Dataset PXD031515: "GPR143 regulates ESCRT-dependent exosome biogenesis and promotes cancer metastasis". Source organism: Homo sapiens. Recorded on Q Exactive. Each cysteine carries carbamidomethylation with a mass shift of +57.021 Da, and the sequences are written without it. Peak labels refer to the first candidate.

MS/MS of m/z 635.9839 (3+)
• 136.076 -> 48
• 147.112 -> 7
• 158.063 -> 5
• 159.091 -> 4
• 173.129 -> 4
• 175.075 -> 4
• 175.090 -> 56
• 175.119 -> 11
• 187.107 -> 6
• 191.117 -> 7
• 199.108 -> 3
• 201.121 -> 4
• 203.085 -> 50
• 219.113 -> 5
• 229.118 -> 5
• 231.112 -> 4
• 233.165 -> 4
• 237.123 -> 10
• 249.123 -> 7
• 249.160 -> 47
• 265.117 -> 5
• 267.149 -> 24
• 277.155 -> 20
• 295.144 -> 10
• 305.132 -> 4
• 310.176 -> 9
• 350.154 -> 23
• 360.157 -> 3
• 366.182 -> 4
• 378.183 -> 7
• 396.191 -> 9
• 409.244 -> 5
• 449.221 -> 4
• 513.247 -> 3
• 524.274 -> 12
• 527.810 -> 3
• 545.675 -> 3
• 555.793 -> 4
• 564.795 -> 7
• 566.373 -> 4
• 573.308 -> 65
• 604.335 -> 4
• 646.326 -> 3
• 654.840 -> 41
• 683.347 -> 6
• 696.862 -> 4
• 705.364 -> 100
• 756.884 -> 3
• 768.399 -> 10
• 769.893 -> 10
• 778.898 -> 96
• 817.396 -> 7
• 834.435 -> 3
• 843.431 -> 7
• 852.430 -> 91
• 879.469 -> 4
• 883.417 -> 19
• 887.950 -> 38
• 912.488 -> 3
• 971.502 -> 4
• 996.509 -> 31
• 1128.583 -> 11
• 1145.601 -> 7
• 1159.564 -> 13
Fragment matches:
y1+ +R 175.119
y4+ +ICR 604.335
y9+ 1145.601
y9++ 573.308
y10++ +Y 654.840
y11++ +T 705.364
y12++ +F 778.898
y13++ +F 852.430
y14++ +A 887.950
b2+ +MA 203.085
b3+ +F 350.154
y6-NH3+ 817.396
y9-NH3+ 1128.583
y9-NH3++ 564.795
y10-NH3++ 646.326
y12-H2O++ 769.893
y13-H2O++ 843.431
a2+ 175.090
AF-CO internal 191.117
PT internal 199.108
AF internal 219.113
FT-H2O internal 231.112
TY-CO internal 237.123
FT internal 249.123
TY internal 265.117
FF-CO internal 267.149
FF internal 295.144
AFF internal 366.182
FFT-H2O internal 378.183
FFT internal 396.191
immonium Y 136.076
Call: MAFFTYPTLTEICRR
Certainty: 0.99
Modifications: only the fixed ones; Protein match: Importin-11 (IPO11, Q9UI26); Position in protein: 354-368; Organism: Homo sapiens; Precursor neutral mass: 1904.930 Da; Order not shown by the fragments: P7-E11, I12-R14